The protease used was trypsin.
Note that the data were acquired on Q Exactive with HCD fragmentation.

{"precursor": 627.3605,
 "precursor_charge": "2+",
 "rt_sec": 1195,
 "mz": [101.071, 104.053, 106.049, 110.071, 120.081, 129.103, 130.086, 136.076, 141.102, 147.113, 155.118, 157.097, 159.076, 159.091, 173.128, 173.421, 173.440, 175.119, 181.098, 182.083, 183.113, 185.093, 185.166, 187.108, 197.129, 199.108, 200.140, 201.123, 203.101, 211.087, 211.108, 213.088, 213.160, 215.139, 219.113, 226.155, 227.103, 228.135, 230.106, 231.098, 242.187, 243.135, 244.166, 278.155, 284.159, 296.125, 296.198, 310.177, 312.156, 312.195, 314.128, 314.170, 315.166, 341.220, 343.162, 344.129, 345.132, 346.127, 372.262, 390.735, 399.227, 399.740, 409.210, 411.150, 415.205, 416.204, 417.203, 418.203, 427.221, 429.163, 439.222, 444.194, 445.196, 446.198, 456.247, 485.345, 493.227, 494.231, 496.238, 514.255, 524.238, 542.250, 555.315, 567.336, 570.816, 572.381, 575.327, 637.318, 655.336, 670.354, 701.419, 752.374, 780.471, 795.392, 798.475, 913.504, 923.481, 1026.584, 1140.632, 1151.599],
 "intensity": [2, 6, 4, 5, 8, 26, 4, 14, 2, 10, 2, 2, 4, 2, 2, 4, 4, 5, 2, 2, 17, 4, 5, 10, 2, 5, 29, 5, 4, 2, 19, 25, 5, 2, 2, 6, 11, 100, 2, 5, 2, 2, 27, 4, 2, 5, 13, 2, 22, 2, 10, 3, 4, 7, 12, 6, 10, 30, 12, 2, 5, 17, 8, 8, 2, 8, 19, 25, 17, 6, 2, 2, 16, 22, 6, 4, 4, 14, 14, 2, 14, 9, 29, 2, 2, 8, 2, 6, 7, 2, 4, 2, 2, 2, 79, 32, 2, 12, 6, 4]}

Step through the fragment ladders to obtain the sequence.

The 2+ precursor ion, m/z 627.3605, has neutral mass 1252.706 Da.

In the y series, reading runs from the C-terminus and begins at water plus a proton (19.018):
y1 147.113: +128.095 = K
y2 244.166: +97.053 = P
y3 372.262: +128.096 = K
y4 485.345: +113.083 = L/I
y5 572.381: +87.036 = S
y6 701.419: +129.038 = E
y7 798.475: +97.056 = P
y8 913.504: +115.029 = D
y9 1026.584: +113.080 = L/I
y10 1140.632: +114.048 = N
Going from the last y ion to the whole peptide (MH+): 113.08 = L/I

b series, read from the N-terminus, beginning at a proton (1.007):
b2 228.135: +227.128 = a gap that may be A + R, or L/I + N, or Q + V (this step gives no order)
b3 341.220: +113.085 = L/I
b4 456.247: +115.027 = D

The matched peptide is INIDPESLKPK, calculated mass 1252.703 Da. The ladders do not distinguish L from I.

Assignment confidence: 0.99
Annotation: y1+ (147.113), y2+ (244.166), y3+ (372.262), y4+ (485.345), y5+ (572.381), y6+ (701.419), y7+ (798.475), y7++ (399.740), y8+ (913.504), y9+ (1026.584), y10+ (1140.632), y10++ (570.816), b2+ (228.135), b3+ (341.220), b4+ (456.247), y1-H2O+ (129.103), y1-NH3+ (130.086), y2-H2O+ (226.155), y7-H2O+ (780.471), y7-H2O++ (390.735), b2-NH3+ (211.108), b4-NH3+ (439.222), a2+ (200.140), internal NID (343.162), internal PESL (427.221), internal DPES (429.163), internal PESLK (555.315)